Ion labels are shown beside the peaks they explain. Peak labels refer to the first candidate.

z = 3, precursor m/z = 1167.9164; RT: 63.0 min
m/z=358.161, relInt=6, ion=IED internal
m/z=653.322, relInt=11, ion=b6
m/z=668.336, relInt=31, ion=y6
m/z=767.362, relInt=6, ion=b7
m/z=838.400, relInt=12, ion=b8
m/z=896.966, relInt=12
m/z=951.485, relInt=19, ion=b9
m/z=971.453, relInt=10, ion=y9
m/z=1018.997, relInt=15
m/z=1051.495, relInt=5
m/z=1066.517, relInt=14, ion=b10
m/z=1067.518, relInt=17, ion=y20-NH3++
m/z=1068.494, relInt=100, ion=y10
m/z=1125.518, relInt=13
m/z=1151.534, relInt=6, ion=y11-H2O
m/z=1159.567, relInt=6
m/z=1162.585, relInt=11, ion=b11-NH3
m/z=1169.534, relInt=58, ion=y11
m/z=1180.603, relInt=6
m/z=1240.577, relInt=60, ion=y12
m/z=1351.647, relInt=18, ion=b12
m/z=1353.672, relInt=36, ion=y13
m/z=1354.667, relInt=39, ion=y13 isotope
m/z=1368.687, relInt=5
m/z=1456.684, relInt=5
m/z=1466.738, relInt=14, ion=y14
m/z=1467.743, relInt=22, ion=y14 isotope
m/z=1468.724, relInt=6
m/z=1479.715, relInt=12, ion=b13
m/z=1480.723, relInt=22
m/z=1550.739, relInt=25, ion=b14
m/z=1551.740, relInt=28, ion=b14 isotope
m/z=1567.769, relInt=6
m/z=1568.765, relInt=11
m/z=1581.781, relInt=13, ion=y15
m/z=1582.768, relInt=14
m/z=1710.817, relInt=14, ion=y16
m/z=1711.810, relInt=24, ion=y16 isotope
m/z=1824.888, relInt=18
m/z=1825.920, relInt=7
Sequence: TVVTDHNAIDLD(+57.02)QAKIEDLLATPSTDTFSSAR (70%)

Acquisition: The sample comes from Phaeodactylum tricornutum. Conditions of this sample: material: cells. Enzymatic digestion was performed using trypsin. Spectra were acquired on Q Exactive Plus.